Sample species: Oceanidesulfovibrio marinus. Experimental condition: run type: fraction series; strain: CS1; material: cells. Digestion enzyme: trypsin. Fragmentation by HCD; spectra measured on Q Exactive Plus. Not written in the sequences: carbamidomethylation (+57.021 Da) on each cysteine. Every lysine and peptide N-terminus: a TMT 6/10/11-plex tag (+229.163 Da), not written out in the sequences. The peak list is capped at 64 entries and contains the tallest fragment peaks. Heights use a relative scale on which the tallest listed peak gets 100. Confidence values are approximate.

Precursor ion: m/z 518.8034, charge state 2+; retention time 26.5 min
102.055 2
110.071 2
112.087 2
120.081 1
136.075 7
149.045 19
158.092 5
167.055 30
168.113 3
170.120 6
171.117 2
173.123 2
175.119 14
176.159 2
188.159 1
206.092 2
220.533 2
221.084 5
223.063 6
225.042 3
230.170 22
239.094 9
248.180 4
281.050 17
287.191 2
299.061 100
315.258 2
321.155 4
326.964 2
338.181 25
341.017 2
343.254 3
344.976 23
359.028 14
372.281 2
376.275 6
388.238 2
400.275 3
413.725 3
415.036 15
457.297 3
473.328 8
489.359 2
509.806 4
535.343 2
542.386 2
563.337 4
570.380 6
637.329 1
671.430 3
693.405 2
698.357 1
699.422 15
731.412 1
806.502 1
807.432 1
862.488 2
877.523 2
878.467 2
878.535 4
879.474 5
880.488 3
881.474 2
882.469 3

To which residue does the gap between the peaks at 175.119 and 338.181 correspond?
gap=163.062; residue=tyrosine (Y); residue mass=163.063

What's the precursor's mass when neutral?
That works out to 1035.592 Da: (m/z − 1.00728) × 2.

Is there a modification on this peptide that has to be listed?
Negative.

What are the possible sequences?
GIGLEYR (99%)

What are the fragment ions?
y2 338.181, intact tag 230.170, b5 699.422, y1 175.119, imm Y 136.075, b4 570.380, y1-NH3 158.092, y2-NH3 321.155, b3 457.297, b2 400.275, a5 671.430, b1 287.191, a4 542.386, b6 862.488, imm E 102.055, imm R-NH3 112.087, a2 372.281, y5 637.329

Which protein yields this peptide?
Cytochrome d ubiquinol oxidase subunit II (E8L03_11610, A0ABX6NG06), residues 98 to 104; it is shared, with other genes numbering 1.

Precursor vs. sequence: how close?
The error is +0.6 ppm relative to the theoretical m/z of 518.8031.

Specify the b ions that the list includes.
b1, b2, b3, b4, b5 and b6.

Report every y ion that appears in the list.
y1, y2 and y5.